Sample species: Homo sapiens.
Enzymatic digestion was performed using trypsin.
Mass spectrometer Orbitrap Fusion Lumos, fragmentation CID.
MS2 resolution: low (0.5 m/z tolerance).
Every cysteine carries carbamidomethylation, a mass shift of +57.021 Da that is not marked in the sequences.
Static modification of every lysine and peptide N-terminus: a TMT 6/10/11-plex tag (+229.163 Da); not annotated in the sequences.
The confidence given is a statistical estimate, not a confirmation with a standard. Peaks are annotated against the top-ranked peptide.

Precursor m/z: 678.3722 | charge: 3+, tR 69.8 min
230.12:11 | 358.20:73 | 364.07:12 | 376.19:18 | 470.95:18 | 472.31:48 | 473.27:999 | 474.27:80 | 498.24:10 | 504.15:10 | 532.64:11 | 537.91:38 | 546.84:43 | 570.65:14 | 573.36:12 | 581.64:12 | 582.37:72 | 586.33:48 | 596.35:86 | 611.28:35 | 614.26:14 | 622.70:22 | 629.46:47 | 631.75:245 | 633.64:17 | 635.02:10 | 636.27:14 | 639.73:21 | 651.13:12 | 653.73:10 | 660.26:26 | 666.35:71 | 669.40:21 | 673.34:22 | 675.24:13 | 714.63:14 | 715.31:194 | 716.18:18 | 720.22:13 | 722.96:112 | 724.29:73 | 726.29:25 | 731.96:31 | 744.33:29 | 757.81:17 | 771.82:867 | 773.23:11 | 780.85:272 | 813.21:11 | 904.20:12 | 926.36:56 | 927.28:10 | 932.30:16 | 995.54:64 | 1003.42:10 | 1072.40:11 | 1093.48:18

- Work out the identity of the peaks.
  473.27 [y2], 586.33 [y3], 673.34 [y4], 744.33 [y5], 611.28 [b4], 726.29 [b5], 926.36 [b7], 724.29 [b12^2+], 995.54 [b8-98], 546.84 [b9-98^2+], 596.35 [b10-98^2+], 631.75 [b11-98^2+], 715.31 [b12-18^2+], 731.96 [b13-98^2+], 771.82 [b13-18^2+], 474.27 [y2 isotope], 927.28 [b7 isotope]

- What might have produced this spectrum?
  QPGVDSLS[Phospho]PVASLPK
Probability correct: 90%
Alternative assignments: QPGVDS[Phospho]LSPVASLPK (confidence 5%)

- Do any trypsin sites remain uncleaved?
  No, none.

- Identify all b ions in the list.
  b4, b5, b7 and b12.